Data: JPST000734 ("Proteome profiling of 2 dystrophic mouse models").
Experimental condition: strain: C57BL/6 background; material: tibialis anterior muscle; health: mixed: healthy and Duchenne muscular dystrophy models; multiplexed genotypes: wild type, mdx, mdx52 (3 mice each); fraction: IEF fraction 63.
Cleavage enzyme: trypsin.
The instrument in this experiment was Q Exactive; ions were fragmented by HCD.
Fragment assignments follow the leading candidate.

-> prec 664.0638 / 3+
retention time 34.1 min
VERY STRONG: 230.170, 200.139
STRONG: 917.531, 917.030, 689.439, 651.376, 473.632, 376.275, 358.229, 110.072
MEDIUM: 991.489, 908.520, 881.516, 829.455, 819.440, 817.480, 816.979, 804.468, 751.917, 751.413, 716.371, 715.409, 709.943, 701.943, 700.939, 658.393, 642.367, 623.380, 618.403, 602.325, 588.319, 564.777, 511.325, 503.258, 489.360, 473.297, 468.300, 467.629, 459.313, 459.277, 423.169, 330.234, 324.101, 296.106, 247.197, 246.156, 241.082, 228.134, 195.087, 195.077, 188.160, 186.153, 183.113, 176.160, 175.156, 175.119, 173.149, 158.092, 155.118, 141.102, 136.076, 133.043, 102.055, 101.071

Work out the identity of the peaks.
whole tag 230.17
y1 376.28
y4 689.44
b7^2 651.38
b1 358.23
y2 489.36
b4 716.37
b3 588.32
y8^2 701.94
a1 330.23
b9^2+i 751.92
Q immonium 101.07
y5 804.47
y10^2+i 817.48
b9^2 751.41
b5 829.46
prec-NH3^3 658.39
b7-H2O^2 642.37
y3 618.40
y10^2 816.98
b2 459.28
E immonium 102.06

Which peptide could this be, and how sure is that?
- [+229.1629]-QTEQLK[+229.1629]DAELK[+229.1629] (0.99)

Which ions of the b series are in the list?
b1, b2, b3, b4, b5, b7 and b9.

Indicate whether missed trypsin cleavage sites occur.
1: after K6.

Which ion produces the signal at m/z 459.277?
Peak at m/z 459.277, assigned b2: the first 2 residues (QT), charge 1+.

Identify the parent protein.
Centrosomal protein of 85 kDa (Cep85, Q8BMK0), residues 494 to 504.